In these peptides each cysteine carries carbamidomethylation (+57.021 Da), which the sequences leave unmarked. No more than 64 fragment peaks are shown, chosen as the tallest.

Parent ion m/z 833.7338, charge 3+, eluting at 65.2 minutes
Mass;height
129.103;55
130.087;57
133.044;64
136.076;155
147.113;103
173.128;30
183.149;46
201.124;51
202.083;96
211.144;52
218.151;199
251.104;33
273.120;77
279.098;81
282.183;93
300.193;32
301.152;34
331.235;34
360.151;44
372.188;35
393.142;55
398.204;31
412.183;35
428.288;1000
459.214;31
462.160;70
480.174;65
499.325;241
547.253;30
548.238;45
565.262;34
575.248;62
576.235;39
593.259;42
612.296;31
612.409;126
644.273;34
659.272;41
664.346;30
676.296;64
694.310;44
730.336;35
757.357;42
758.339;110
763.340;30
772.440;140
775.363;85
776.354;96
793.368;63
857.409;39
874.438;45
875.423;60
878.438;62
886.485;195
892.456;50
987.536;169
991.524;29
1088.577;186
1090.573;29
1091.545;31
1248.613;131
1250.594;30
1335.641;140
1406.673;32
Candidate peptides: {"YDNSLTVVSNASCTTNCLAPLAK": "99%"}
Modified residues: only the fixed ones
Chemical formula: C104H171N29O38S2
Calculated monoisotopic mass: 2498.1781 Da
Precursor error: +0.6 ppm
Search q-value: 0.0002
Protein match: Glyceraldehyde-3-phosphate dehydrogenase (gapdh, Q5XJ10)
Measured neutral mass: 2498.180 Da
Fragment matches:
- y(1), 147.113
- y(2), 218.151
- y(3), 331.235
- y(4), 428.288
- y(5), 499.325
- y(6), 612.409
- y(7), 772.440
- y(8), 886.485
- y(9), 987.536
- y(10), 1088.577
- y(11), 1248.613
- y(12), 1335.641
- y(13), 1406.673
- b(2), 279.098
- b(3), 393.142
- b(4), 480.174
- b(5), 593.259
- b(6), 694.310
- b(7), 793.368
- y(1)-H2O, 129.103
- y(1)-NH3, 130.087
- y(2)-NH3, 201.124
- b(4)-H2O, 462.160
- b(5)-H2O, 575.248
- b(5)-NH3, 576.235
- b(6)-H2O, 676.296
- b(7)-H2O, 775.363
- b(7)-NH3, 776.354
- b(8)-H2O, 874.438
- b(8)-NH3, 875.423
- a(2), 251.104
- a(5), 565.262
- int. PL-CO, 183.149
- int. NS, 202.083
- int. PL, 211.144
- int. SNA, 273.120
- int. LAP, 282.183
- int. TVV, 300.193
- int. VSN, 301.152
- int. SNAS, 360.151
- int. VSNA, 372.188
- imm. C(cam), 133.044
- imm. Y, 136.076

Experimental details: This one is from Danio rerio. Experimental condition: material: gastrointestinal tract. enzyme=trypsin. How were the spectra acquired? On Q Exactive HF, using HCD.